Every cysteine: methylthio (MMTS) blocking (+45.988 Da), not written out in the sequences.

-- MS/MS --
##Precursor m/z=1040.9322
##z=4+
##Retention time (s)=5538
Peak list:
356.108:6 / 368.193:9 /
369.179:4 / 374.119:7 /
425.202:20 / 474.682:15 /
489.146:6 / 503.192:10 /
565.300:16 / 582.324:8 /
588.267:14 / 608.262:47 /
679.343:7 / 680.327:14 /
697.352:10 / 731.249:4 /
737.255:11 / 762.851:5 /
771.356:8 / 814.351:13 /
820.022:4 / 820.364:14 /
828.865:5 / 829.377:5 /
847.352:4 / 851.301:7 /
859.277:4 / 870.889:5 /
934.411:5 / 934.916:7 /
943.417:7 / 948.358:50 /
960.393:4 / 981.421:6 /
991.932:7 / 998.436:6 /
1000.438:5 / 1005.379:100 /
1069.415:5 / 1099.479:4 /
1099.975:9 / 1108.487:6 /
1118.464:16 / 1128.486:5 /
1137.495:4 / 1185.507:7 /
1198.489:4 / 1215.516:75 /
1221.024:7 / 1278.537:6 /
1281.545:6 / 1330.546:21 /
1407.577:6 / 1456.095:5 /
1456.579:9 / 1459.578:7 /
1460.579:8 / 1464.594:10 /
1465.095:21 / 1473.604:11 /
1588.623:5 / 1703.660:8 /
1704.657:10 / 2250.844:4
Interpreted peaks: 356.108 is internal DEE-18; 368.193 is b(3)-18; 369.179 is b(3)-17; 374.119 is internal DEE; 425.202 is y(3); 474.682 is y(7)^2; 489.146 is internal DEED; 503.192 is y(8)^2; 565.300 is b(5)-17; 582.324 is b(5); 588.267 is y(4); 608.262 is y(10)^2; 679.343 is b(6)-18; 680.327 is b(6)-17; 697.352 is b(6); 737.255 is y(5); 762.851 is b(15)-17^2; 771.356 is b(15)^2; 820.022 is b(24)^3; 820.364 is b(16)-17^2; 828.865 is b(16)^2; 851.301 is y(6); 870.889 is b(17)-17^2; 934.411 is b(18)-18^2; 934.916 is b(18)-17^2; 943.417 is b(18)^2; 948.358 is y(7); 981.421 is b(9)-17; 991.932 is b(19)-17^2; 998.436 is b(9); 1000.438 is b(19)^2; 1005.379 is y(8); 1099.479 is b(21)-18^2; 1099.975 is b(21)-17^2; 1108.487 is b(21)^2; 1118.464 is y(9); 1128.486 is b(22)-17^2; 1185.507 is b(23)-17^2; 1198.489 is y(10)-17; 1215.516 is y(10); 1221.024 is b(24)-17^2; 1278.537 is b(25)-17^2; 1281.545 is b(12)-17; 1330.546 is y(11); 1407.577 is b(27)-17^2; 1459.578 is y(12); 1460.579 is y(12) iso1; 1464.594 is b(28)-18^2; 1465.095 is b(28)-17^2; 1473.604 is b(28)^2; 1588.623 is y(13); 1703.660 is y(14); 1704.657 is y(14) iso1
Candidate: QEKPVN[Deamidated]GEDKGDSGVDTQNSEGNADEEDPLGPNCYYDK (98%)
Modified residues: deamidation on N6
Formula: C169H254N46O73S2
Precursor mass error: -0.5 ppm
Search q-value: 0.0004
Species: Homo sapiens
Order not shown by the fragments: Q1-V5, G7-D9, K10-V15, T17-Q18, S20-E21, G22-A24, Y36-K38

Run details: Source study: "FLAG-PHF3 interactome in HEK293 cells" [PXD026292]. Organism(s): Homo sapiens. The sample: strain: HEK293T; material: cells (anti-FLAG immunoprecipitate); time: 48 h after transfection; extract: glycine eluate, trypsin digest. The proteins had been digested by trypsin. Acquired on Q Exactive with HCD.